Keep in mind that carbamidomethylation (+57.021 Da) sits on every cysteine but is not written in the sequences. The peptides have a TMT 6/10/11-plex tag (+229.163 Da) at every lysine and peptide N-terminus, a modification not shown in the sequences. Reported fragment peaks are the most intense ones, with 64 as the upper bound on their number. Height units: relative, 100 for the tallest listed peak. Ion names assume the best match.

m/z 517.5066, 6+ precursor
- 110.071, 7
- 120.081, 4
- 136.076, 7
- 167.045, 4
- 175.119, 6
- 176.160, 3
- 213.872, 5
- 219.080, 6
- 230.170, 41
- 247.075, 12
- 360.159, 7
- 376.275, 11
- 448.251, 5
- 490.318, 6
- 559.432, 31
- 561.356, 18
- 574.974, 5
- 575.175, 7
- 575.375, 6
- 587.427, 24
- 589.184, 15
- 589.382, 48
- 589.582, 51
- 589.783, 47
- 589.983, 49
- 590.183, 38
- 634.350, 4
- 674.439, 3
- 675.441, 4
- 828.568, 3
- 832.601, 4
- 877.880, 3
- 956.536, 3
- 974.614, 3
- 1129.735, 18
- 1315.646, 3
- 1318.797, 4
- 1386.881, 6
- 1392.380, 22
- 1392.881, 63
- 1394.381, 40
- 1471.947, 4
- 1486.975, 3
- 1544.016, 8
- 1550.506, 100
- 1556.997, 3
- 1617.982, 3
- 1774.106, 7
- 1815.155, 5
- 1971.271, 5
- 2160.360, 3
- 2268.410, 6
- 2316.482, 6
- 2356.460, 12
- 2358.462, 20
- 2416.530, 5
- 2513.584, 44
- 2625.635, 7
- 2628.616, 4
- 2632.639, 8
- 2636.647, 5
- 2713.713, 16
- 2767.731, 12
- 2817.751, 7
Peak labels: {"376.275": "y1 +K", "832.601": "y3 +VK", "1129.735": "y6 +PAE", "1544.016": "y8 +GK", "1774.106": "y10 +TE", "2416.530": "y14", "2513.584": "y15 +P", "587.427": "b1 +K", "1556.997": "b8", "1971.271": "b10 +GK", "2268.410": "b13 +PAE", "559.432": "a1", "1550.506": "p++", "230.170": "whole tag"}
Suggested sequence: KPTAIKTEGKPAEVKK 0.99
Modified residues: only the fixed ones
Elemental formula: C125[13C]24H257N27[15N]6O35
Precursor error: -0.4 ppm
Cleavages seen: 7 of 15
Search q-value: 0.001
Protein: Microtubule-associated protein 4 (MAP4, P27816)
Precursor neutral mass: 3098.996 Da

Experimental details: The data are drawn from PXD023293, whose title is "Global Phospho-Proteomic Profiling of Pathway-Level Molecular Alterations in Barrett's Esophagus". Species of origin: Homo sapiens. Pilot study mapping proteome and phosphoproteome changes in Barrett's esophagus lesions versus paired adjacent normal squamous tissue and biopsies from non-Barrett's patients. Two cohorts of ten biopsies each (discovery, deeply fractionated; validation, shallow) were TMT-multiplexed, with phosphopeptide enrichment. Sample conditions: material: esophageal biopsy; multiplexed: Barrett's esophagus, paired adjacent normal and non-Barrett's control biopsies. The peptides result from digestion with trypsin. The data come from Q Exactive HF-X. The peak lists were processed by MaxQuant, which moves fragments of known charge to their 1+ m/z.